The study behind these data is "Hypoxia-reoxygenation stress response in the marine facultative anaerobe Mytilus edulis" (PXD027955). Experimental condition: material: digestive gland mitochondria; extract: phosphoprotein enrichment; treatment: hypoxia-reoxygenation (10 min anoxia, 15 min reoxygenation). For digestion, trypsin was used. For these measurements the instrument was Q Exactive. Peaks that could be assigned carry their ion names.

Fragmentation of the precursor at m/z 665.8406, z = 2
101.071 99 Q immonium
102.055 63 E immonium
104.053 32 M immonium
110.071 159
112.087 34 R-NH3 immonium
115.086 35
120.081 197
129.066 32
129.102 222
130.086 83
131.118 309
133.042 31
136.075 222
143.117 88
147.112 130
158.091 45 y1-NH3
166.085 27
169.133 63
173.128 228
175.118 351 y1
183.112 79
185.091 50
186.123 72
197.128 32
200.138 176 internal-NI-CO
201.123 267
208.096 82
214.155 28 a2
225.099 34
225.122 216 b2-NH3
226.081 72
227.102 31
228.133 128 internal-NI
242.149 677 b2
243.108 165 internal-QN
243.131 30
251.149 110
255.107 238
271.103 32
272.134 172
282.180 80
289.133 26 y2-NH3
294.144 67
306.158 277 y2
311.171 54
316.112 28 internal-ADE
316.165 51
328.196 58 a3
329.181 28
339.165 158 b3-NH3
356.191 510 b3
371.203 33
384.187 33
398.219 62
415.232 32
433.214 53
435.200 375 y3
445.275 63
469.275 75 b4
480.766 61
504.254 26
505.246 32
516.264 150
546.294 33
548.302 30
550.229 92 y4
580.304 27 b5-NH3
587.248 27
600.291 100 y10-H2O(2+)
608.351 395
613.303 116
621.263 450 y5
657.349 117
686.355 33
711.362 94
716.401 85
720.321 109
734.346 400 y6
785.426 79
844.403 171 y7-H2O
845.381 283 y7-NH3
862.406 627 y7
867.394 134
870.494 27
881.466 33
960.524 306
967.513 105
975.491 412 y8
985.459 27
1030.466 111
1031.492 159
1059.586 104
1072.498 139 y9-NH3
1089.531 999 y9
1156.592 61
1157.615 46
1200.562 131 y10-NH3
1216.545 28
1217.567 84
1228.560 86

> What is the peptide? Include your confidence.
IQNIQIADEMR, probability 99%
Probable co-eluting peptide: DRVPFAVIGSNR (2+, m/z 665.87): b2 272.134, b3 371.203, y4 433.214, y5 546.294, b6 686.355, y7 716.401, b7 785.426, y9 960.524, y10 1059.586